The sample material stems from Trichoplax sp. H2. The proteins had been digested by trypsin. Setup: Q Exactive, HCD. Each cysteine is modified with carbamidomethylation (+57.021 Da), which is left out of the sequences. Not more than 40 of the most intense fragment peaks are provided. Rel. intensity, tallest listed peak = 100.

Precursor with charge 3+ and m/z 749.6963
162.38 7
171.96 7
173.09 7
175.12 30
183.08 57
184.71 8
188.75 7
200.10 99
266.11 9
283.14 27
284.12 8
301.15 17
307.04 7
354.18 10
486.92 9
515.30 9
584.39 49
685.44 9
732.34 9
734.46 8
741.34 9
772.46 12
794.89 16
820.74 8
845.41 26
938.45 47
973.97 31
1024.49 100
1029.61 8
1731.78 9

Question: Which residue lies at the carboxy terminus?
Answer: Arginine, written R.

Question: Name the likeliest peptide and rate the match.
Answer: AQTAGETGEEDEKESTPALKR
Est. probability: 0.99

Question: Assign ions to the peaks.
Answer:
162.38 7 unknown
171.96 7 unknown
173.09 7 TA internal
175.12 30 y1
183.08 57 b2-17
184.71 8 unknown
188.75 7 unknown
200.10 99 b2
266.11 9 unknown
283.14 27 b3-18
284.12 8 b3-17
301.15 17 b3
307.04 7 unknown
354.18 10 b4-18
486.92 9 unknown
515.30 9 y9^2
584.39 49 y5
685.44 9 y6
732.34 9 unknown
734.46 8 unknown
741.34 9 unknown
772.46 12 y7
794.89 16 y14^2
820.74 8 unknown
845.41 26 y15^2
938.45 47 y17^2
973.97 31 y18^2
1024.49 100 y19^2
1029.61 8 y9
1731.78 9 unknown

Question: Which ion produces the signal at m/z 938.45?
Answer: That peak, m/z 938.45, is y17^2: the last 17 residues (GETGEEDEKESTPALKR), charge 2+.